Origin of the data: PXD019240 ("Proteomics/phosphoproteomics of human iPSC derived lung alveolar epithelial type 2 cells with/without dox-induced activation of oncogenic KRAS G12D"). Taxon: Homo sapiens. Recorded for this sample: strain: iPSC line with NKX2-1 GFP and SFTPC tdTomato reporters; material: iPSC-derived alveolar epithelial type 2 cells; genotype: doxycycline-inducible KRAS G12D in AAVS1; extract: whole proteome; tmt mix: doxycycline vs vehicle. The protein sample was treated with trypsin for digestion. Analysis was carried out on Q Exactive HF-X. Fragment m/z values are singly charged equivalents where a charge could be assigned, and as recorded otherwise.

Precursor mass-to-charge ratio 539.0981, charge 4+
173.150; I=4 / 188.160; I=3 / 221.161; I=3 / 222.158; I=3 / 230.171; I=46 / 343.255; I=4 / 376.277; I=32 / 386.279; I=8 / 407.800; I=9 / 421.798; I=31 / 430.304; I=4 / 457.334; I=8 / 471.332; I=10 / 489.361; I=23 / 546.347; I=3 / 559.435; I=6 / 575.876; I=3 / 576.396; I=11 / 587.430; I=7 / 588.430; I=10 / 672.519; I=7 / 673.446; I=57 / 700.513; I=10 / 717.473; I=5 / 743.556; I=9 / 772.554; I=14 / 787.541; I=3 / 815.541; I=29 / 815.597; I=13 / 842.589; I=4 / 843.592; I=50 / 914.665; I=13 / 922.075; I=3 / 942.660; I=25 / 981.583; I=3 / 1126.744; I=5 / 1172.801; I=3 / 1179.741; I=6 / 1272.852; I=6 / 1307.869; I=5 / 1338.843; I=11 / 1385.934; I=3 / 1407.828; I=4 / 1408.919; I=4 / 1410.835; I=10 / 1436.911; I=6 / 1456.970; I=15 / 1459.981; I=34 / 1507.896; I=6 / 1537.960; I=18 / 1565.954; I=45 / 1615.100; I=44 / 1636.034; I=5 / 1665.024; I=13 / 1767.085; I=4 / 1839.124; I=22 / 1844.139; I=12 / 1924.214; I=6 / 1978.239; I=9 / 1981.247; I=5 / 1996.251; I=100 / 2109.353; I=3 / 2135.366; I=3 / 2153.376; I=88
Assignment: (tmt)-K(tmt)IDK(tmt)YTEVLK(tmt) - confident
Modifications: a TMT 6/10/11-plex tag on the N-terminus, a TMT 6/10/11-plex tag on K1, a TMT 6/10/11-plex tag on K4 and a TMT 6/10/11-plex tag on K10
Molecular formula: C89[13C]16H177N17[15N]4O25
Monoisotopic mass: 2152.3643 Da
Mass error: -0.5 ppm
Cleavages seen: 8 of 9
Protein match: Large ribosomal subunit protein uL13 (RPL13A, P40429)
Position in protein: 188-197
Protein's organism: Homo sapiens
Neutral mass: 2152.363 Da
Peaks accounted for: 230.171 is tag ion; 376.277 is y1+; 489.361 is y2+; 559.435 is a1+; 587.430 is b1+; 588.430 is y3+; 672.519 is a2+; 700.513 is b2+; 717.473 is y4+; 787.541 is a3+; 815.541 is b3+; 981.583 is y6+; 1172.801 is b4+; 1338.843 is y7+; 1408.919 is a6+; 1436.911 is b6+; 1537.960 is a7+; 1565.954 is b7+; 1665.024 is b8+; 2153.376 is precursor+